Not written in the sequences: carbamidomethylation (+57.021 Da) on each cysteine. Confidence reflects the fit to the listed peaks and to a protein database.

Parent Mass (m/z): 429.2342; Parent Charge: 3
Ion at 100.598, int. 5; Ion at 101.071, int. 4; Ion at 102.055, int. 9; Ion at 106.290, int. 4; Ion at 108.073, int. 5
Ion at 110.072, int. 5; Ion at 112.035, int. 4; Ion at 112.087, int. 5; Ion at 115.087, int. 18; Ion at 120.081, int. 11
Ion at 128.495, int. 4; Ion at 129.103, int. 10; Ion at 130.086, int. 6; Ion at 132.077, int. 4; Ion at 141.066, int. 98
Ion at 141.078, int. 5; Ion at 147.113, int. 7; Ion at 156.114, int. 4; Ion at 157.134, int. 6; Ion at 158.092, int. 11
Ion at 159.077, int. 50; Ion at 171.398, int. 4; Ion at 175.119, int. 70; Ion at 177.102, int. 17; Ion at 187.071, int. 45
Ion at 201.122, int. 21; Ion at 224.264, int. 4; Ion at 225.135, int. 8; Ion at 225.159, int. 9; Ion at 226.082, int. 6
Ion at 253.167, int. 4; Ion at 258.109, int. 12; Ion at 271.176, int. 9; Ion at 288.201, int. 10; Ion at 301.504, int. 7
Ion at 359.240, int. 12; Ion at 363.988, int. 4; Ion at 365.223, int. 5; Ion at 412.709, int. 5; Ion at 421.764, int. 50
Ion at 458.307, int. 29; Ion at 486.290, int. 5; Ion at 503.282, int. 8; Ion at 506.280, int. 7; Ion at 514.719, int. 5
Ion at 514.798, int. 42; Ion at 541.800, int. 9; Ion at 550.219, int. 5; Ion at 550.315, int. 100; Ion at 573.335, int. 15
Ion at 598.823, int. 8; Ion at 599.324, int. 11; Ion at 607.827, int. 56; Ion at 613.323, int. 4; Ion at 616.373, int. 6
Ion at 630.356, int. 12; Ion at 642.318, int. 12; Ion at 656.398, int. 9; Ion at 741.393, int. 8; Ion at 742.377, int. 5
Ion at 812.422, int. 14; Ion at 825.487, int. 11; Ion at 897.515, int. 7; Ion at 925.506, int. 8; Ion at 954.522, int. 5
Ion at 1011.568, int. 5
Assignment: ADAGELRDVALR (99%)
Elemental formula: C53H92N18O19
Mass error: +1.7 ppm
Matched intensity: 60%
Backbone bonds with an ion: 11 of 11
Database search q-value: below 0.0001
Measured neutral mass: 1284.681 Da
Order taken from the database: none
Peak labels: 102.055: immonium E | 112.087: immonium R-NH3 | 158.092: y1-NH3 | 159.077: a2 | 175.119: y1 | 187.071: b2 | 258.109: b3 | 271.176: y2-NH3 | 288.201: y2 | 359.240: y3 | 365.223: y6²⁺ | 421.764: y7²⁺ | 458.307: y4 | 486.290: y8²⁺ | 506.280: y9-NH3²⁺ | 514.798: y9²⁺ | 541.800: y10-NH3²⁺ | 550.315: y10²⁺ | 573.335: y5 | 598.823: y11-H2O²⁺ | 599.324: y11-H2O²⁺ isotope | 607.827: y11²⁺ | 825.487: y7-NH3 | 1011.568: y9-NH3

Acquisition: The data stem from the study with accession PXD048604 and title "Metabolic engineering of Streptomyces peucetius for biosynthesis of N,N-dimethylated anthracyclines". The sample originates from Streptomyces peucetius subsp. caesius. Proteins were cut into peptides with trypsin. The measurements used Q Exactive HF as the mass spectrometer and HCD for fragmentation.